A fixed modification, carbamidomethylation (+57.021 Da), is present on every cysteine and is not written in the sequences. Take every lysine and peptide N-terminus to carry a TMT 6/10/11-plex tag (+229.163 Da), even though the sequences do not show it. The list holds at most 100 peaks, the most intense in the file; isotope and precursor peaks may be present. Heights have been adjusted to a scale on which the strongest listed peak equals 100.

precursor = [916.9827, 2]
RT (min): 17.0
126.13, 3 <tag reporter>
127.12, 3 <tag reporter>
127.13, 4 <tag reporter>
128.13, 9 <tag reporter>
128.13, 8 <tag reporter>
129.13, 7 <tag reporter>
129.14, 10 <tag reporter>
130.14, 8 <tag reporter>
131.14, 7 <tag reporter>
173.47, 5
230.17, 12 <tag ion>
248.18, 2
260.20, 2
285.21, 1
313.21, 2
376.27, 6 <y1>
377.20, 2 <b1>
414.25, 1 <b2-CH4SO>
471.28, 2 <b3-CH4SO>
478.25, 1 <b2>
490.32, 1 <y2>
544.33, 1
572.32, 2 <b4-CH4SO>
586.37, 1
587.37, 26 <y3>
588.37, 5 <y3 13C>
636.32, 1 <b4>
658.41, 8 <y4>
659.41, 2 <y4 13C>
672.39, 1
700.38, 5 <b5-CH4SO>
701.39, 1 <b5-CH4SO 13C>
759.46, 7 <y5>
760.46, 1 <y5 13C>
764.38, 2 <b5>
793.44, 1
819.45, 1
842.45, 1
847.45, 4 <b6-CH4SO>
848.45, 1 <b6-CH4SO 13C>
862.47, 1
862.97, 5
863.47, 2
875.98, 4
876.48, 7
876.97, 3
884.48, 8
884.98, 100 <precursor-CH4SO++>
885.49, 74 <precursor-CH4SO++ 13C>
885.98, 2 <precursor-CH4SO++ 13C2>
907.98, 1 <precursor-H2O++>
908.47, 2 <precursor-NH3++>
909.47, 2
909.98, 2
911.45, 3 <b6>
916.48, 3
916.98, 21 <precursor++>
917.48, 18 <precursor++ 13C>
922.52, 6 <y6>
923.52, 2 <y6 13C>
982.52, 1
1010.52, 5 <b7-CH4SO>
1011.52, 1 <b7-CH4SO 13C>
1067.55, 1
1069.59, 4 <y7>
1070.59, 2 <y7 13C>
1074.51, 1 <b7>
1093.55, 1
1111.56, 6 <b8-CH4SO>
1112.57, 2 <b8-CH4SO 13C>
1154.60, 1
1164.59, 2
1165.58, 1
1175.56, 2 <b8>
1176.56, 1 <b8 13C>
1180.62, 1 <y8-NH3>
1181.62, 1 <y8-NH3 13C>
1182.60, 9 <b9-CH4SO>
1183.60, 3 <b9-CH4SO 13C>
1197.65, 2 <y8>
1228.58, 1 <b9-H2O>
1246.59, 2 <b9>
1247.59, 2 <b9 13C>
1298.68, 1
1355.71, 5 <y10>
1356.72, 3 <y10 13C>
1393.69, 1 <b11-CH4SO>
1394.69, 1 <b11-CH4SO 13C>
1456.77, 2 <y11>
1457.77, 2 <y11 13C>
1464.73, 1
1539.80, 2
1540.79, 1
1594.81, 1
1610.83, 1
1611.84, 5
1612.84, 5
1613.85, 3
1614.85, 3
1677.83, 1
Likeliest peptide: M[+15.9949]TGTQFYTAPNK
Confidence: 0.99
Elemental formula: C76[13C]8H131N17[15N]2O24S
Error: -1.9 ppm
Bonds covered: 10 of 11
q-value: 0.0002
Protein: fumarate hydratase (CTHT_0012530, G0S168)
Taxon: Chaetomium thermophilum

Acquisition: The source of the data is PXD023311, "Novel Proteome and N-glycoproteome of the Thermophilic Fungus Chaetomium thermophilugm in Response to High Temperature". Organism: Thermochaetoides thermophila. The sample: strain: CGMCC 3.17990; material: mycelium; medium: CCM medium; time: 3 days growth; temperature: 30, 50 and 55 °C mixed in one TMT set; fraction: 15. The peptides come from proteins digested with trypsin. Recorded with HCD fragmentation (instrument: Q Exactive Plus).